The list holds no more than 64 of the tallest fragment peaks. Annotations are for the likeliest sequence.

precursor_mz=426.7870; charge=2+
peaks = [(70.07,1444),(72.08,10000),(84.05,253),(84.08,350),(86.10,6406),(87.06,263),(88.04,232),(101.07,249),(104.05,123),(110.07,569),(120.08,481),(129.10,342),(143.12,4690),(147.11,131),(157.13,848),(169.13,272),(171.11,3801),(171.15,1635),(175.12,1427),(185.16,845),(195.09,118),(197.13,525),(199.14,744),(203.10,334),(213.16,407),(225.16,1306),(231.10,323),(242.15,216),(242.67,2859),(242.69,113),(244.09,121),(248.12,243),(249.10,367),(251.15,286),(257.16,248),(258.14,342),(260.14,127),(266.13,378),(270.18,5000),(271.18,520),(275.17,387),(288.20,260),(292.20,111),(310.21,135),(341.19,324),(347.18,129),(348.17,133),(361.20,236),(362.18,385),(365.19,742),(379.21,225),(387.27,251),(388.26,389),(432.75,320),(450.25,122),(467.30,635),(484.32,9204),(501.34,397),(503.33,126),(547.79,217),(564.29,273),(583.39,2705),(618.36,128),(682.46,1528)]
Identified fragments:
* 175.12 = y1
* 288.20 = y2
* 387.27 = y3
* 484.32 = y4
* 242.67 = y4(2+)
* 583.39 = y5
* 292.20 = y5(2+)
* 682.46 = y6
* 171.11 = b2
* 270.18 = b3
* 467.30 = y4-NH3
* 143.12 = a2
* 169.13 = internal-VP-CO
* 171.15 = internal-VV-CO
* 185.16 = internal-LV-CO
* 197.13 = internal-VP
* 199.14 = internal-VV
* 213.16 = internal-LV
* 310.21 = internal-PVL
* 70.07 = immonium P
* 72.08 = immonium V
* 86.10 = immonium L/I
Peptide call: GLVVPVLR (confident, 99%)
Modifications: none | Monoisotopic mass: 851.5593 Da | Matched intensity: 80% | Source protein: Dihydrolipoyllysine-residue succinyltransferase component of 2-oxoglutarate dehydrogenase complex (sucB, Q9I3D2) | Measured neutral mass: 851.559 Da

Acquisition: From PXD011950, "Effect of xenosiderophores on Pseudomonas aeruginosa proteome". Species of origin: Pseudomonas aeruginosa PAO1. Cells lysed by sonication; protein precipitated with ammonium acetate in methanol, reduced, alkylated and digested with trypsin; nanoLC-MS/MS on an EASY-nLC 1000 with a Q Exactive Plus, label-free shotgun proteomics. Recorded for this sample: strain: PAO1; material: cell lysate; medium: iron-starvation medium. The protease here was trypsin.